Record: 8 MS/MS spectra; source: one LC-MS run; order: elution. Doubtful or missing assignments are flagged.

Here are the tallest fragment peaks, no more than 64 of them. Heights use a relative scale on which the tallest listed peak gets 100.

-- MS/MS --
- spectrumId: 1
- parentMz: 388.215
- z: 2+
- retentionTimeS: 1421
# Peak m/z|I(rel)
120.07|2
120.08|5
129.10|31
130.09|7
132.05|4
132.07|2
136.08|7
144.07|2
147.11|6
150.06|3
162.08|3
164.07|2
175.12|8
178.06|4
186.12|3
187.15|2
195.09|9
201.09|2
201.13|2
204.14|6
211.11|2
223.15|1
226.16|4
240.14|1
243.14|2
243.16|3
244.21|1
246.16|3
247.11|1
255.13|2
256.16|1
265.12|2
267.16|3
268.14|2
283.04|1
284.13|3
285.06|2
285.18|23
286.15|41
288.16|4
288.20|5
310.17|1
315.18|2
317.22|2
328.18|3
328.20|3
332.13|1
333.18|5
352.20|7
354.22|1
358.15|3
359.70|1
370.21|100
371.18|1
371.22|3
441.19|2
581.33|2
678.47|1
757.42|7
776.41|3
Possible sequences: unidentified

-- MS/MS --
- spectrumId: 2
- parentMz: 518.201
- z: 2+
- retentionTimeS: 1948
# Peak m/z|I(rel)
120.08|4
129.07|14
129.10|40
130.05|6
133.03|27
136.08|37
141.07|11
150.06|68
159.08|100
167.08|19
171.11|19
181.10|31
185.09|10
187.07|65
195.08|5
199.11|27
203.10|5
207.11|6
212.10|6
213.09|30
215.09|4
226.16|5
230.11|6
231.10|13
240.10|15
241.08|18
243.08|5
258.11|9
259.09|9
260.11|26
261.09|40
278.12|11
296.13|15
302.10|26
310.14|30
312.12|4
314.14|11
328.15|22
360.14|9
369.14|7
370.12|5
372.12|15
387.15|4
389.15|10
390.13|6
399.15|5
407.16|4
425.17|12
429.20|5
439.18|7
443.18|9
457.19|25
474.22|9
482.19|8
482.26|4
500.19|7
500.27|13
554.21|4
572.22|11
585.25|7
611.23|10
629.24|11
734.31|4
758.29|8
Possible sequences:
1. DADPTEEQM (prob. 99%)
Theoretical neutral mass: 1034.3863 Da
Matched peaks:
159.08 → a2
150.06 → y1
187.07 → b2
261.09 → y2-NH3
310.14 → internal PTE-H2O
260.11 → y2-H2O
302.10 → b3
457.19 → internal PTEE
328.15 → internal PTE
296.13 → internal DPT-H2O
314.14 → internal DPT
278.12 → y2
629.24 → b6
611.23 → b6-H2O
389.15 → y3-H2O
443.18 → internal DPTE
360.14 → internal TEE
758.29 → b7
482.19 → b5-H2O
585.25 → internal PTEEQ
369.14 → internal EEQ-H2O
390.13 → y3-NH3
399.15 → b4
734.31 → y6
407.16 → y3
387.15 → internal EEQ

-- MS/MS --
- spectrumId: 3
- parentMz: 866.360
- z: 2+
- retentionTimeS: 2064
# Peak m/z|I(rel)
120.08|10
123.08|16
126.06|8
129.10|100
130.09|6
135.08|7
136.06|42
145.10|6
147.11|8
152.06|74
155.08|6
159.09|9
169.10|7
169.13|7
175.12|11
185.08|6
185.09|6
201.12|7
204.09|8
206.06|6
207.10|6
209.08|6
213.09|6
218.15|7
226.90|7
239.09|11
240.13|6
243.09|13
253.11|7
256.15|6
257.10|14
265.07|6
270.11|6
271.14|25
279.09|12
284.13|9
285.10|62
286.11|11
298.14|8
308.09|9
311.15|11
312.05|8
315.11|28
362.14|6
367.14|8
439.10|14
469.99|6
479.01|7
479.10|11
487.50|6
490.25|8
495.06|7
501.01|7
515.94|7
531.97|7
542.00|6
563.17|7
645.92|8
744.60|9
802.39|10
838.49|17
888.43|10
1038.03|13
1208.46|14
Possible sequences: no confident match

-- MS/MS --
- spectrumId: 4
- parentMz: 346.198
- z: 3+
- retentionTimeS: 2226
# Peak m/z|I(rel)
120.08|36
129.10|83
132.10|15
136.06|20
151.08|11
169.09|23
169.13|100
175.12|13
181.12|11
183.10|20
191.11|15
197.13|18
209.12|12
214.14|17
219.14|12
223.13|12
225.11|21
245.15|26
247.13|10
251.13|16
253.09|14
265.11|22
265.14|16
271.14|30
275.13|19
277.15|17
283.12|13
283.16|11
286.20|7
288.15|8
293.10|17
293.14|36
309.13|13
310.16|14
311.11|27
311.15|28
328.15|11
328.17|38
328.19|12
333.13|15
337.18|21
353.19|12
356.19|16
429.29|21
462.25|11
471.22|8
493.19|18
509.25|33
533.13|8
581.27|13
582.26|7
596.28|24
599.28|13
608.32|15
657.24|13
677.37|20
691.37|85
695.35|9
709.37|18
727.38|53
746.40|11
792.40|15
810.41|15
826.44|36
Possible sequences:
1. LPVKQDHSL (prob. 90%)
Theoretical neutral mass: 1035.5713 Da
Matched peaks:
727.38 → y6
826.44 → y7
709.37 → y6-H2O
356.19 → y3
132.10 → y1
599.28 → y5
581.27 → y5-H2O
219.14 → y2
462.25 → y8++
471.22 → y4
582.26 → y5-NH3

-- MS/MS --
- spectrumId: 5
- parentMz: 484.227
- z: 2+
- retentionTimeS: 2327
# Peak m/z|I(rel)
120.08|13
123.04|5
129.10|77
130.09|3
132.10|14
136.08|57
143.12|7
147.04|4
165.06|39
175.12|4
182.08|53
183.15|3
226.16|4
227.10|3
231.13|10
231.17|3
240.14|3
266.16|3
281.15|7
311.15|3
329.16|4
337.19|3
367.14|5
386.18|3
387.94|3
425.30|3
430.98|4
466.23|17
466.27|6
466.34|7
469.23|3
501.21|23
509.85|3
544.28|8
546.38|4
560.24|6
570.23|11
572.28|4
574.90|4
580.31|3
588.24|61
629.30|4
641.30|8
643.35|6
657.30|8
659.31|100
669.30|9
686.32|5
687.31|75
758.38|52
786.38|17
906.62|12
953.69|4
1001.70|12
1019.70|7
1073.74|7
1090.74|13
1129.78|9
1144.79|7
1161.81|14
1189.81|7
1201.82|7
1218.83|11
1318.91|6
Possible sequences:
1. DGRGDSVVY (prob. 99%)
Theoretical neutral mass: 966.4407 Da
Matched peaks:
659.31 → a7
687.31 → b7
588.24 → b6
136.08 → immonium Y
182.08 → y1
758.38 → a8
501.21 → b5
786.38 → b8
570.23 → b6-H2O
669.30 → b7-H2O
281.15 → y2
560.24 → a6
329.16 → b3
386.18 → b4
311.15 → b3-H2O

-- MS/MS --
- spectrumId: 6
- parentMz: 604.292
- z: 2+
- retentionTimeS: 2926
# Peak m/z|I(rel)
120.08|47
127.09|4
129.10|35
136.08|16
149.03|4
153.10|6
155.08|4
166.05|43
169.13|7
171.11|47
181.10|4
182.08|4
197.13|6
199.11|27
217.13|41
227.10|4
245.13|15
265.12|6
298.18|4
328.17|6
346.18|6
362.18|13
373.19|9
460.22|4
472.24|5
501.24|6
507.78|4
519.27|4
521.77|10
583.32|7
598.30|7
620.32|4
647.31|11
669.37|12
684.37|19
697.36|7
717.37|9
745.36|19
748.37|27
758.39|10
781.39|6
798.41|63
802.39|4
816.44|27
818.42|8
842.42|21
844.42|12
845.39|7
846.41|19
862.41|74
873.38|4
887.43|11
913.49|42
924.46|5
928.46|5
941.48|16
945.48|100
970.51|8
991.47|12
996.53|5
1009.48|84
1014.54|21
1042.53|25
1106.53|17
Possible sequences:
1. TPFNTREPVM[Oxidation] (prob. 99%)
Theoretical neutral mass: 1206.5703 Da
Matched peaks:
945.48 → y8-CH4SO
1009.48 → y8
862.41 → y7
798.41 → y7-CH4SO
120.08 → immonium F
171.11 → a2
166.05 → y1
217.13 → internal PF-CO
748.37 → y6
199.11 → b2
1042.53 → b9
1014.54 → a9
745.36 → internal PFNTRE
846.41 → b7
684.37 → y6-CH4SO
1106.53 → y9
245.13 → internal PF
362.18 → y3
991.47 → y8-H2O
521.77 → b9++
717.37 → b6
818.42 → a7
169.13 → internal PV-CO
583.32 → y5-CH4SO
845.39 → y7-NH3
265.12 → y2
197.13 → internal PV
346.18 → b3
328.17 → b3-H2O
501.24 → internal NTRE
472.24 → b8++
227.10 → internal EP
298.18 → y3-CH4SO
181.10 → b2-H2O
519.27 → internal FNTR
460.22 → b4

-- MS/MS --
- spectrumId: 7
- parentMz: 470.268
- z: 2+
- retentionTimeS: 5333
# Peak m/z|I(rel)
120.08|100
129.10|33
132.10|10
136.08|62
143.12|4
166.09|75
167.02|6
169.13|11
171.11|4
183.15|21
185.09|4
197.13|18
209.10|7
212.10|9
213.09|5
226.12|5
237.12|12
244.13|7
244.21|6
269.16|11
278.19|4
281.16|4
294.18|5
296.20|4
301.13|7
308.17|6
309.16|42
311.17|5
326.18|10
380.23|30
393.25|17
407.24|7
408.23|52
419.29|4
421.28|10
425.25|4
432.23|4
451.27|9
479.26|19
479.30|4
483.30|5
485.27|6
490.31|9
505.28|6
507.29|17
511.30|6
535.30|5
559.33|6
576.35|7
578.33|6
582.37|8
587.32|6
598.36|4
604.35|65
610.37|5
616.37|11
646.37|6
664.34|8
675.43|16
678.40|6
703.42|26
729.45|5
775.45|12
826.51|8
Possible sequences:
1. VPVPPNVAF (prob. 99%)
Theoretical neutral mass: 938.5226 Da
Matched peaks:
120.08 → immonium F
166.09 → y1
604.35 → b6
408.23 → internal VPPN
309.16 → internal PPN
703.42 → b7
479.26 → internal PPNVA
197.13 → b2
393.25 → b4
675.43 → a7
237.12 → y2
169.13 → a2
490.31 → b5
576.35 → a6
505.28 → internal PVPPN
587.32 → b6-NH3
294.18 → internal PVP
311.17 → internal PNV
432.23 → y4-H2O
296.20 → b3
278.19 → b3-H2O

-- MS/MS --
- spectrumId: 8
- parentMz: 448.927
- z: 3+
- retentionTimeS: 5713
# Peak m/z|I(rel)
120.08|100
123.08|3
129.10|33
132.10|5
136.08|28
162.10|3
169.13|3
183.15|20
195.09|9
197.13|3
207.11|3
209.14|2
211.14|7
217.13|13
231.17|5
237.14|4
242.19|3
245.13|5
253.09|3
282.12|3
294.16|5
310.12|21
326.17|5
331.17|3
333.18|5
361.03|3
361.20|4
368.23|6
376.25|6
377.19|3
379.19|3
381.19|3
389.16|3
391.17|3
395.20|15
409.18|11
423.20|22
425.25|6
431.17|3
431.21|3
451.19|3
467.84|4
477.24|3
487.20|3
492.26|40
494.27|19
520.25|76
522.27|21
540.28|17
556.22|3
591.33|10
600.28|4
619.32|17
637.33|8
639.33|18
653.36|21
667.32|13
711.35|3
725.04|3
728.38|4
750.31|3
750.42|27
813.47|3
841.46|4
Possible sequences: no reliable match
Part of the spectrum fits: FPLDGHVL (2+), giving y1 132.10, y2 231.17, b2 245.13, y3 368.23, y4 425.25, y5 540.28, y6 653.36, b6 667.32, y7 750.42

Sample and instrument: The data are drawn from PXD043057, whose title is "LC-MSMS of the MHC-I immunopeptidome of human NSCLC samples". Sample organism: Homo sapiens. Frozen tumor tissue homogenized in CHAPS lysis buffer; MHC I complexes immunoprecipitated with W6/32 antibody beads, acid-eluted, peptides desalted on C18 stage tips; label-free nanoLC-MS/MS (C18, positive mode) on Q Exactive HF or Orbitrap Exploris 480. No protease was used to prepare these peptides.